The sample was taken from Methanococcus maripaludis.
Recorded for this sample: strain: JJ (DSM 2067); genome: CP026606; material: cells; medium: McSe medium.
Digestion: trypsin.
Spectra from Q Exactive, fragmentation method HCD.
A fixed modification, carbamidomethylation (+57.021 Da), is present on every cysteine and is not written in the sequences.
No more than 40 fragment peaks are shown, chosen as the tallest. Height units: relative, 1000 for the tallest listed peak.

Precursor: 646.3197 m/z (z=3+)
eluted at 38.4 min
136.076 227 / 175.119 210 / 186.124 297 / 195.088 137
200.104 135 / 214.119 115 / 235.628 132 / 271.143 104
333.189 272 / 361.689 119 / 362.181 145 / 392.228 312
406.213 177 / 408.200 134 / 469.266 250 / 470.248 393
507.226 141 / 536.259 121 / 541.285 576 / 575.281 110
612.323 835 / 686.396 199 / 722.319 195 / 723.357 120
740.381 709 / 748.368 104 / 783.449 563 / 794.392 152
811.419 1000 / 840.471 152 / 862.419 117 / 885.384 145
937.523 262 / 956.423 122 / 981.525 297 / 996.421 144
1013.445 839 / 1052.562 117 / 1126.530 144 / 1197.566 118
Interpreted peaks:
imm. Y: 136.076
y1: 175.119
a2: 186.124
internal GH: 195.088
internal AQ: 200.104
b2: 214.119
y4^2+: 235.628
b3: 271.143
y3: 333.189
y7-H2O^2+: 361.689
y7-NH3^2+: 362.181
y8^2+: 406.213
b4: 408.200
y4: 470.248
b10^2+: 507.226
b5: 536.259
y5: 541.285
y17^3+: 575.281
y6: 612.323
b7: 722.319
y7-NH3: 723.357
y7: 740.381
y8-NH3: 794.392
y8: 811.419
y17^2+: 862.419
b8: 885.384
b9: 956.423
y10: 981.525
b10-NH3: 996.421
b10: 1013.445
y11: 1052.562
b11: 1126.530
b12: 1197.566
Ranking:
1. NVGHQGEYAGIAQAAHSAR (secure, 99%)
Error: +3.8 ppm | Matched intensity: 82% | Bond coverage: 15 of 18 | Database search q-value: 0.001 | Measured neutral mass: 1935.937 Da | Specificity: one end was not made by the enzyme